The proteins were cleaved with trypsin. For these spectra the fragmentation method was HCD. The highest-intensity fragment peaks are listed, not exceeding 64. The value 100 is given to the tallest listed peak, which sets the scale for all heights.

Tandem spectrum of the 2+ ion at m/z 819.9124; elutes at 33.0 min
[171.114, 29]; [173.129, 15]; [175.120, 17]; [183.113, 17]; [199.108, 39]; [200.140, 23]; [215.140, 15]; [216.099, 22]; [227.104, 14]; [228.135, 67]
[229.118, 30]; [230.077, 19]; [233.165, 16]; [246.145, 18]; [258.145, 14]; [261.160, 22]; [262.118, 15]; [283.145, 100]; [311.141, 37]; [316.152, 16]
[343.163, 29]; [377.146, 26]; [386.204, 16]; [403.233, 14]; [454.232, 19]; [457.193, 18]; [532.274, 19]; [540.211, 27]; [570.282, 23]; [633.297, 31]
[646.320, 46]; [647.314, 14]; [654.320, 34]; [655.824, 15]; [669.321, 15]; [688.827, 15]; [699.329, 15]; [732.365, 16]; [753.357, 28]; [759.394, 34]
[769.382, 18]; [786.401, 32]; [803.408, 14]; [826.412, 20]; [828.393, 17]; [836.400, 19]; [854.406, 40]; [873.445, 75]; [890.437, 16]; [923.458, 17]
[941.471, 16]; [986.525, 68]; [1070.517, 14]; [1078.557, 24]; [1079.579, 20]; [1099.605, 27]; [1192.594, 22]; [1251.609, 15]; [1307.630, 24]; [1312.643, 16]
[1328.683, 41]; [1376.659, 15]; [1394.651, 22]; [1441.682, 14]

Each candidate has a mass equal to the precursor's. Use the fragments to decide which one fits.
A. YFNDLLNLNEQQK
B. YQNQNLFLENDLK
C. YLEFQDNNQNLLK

Candidate A. b and y ions matched: 10 for A, 0 for B and 0 for C.

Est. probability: 0.99
Labelled peaks: {"403.233": "y3 +QQK", "532.274": "y4 +E", "646.320": "y5 +N", "759.394": "y6 +L", "873.445": "y7 +N", "986.525": "y8 +L", "1099.605": "y9 +L", "1328.683": "y11 +ND", "311.141": "b2 +YF", "540.211": "b4 +ND", "258.145": "y2-17", "386.204": "y3-17", "283.145": "a2", "343.163": "int NDL", "377.146": "int FND"}